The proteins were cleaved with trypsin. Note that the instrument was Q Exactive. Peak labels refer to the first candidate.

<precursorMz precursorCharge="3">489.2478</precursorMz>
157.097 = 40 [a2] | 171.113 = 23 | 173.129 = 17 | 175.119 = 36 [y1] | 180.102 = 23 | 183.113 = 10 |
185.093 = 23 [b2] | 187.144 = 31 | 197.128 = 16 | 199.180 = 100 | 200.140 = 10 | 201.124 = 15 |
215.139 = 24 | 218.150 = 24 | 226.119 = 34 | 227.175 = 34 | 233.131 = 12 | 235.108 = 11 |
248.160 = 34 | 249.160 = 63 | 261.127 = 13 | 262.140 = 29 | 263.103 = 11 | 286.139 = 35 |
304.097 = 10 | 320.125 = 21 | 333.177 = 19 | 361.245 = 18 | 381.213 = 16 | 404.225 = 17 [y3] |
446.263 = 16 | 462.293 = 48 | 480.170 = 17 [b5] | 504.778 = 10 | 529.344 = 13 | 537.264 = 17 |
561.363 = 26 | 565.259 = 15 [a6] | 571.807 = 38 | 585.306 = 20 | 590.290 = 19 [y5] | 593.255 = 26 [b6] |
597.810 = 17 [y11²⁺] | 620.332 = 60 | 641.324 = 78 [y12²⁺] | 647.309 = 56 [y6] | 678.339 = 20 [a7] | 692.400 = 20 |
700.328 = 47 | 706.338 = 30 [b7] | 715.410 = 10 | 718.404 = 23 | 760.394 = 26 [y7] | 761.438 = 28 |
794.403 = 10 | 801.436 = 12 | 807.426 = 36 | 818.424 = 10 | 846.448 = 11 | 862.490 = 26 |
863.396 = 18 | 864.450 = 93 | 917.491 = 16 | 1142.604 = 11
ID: SPSGEIILGGETQR with a sodium ion in place of a proton (+21.982 Da); the site is not settled - 90%
Neutral mass: 1464.722 Da